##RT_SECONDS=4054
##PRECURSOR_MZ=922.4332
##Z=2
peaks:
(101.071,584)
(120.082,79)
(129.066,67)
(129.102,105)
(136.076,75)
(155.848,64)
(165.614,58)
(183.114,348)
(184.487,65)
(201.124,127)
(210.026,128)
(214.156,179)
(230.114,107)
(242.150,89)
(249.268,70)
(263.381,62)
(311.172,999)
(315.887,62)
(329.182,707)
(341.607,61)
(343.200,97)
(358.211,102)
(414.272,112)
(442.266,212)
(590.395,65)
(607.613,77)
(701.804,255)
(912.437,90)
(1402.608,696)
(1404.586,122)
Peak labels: {"Q immonium": 101.071, "F immonium": 120.082, "y1-H2O": 129.102, "Y immonium": 136.076, "b2-H2O": 183.114, "b2": 201.124, "int(QI-CO)": 214.156, "int(TQ)": 230.114, "int(QI)": 242.150, "b3-H2O": 311.172, "b3": 329.182, "int(TQI)": 343.200, "a4": 414.272, "b4": 442.266, "y12^2": 701.804, "y8": 912.437, "y12": 1402.608}
Peptide: VTQIPYDDDSDTFVTK, probability 90%
Modifications: none | Share of listed intensity explained: 83% | Bond coverage: 4 of 15 | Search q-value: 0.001 | Order taken from the database: V1-T2, P5-D8, D9-K16

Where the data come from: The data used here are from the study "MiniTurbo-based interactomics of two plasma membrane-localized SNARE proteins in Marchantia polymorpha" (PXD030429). The sample originates from Marchantia polymorpha. The sample was digested using trypsin. Recorded with HCD fragmentation (instrument: Q Exactive).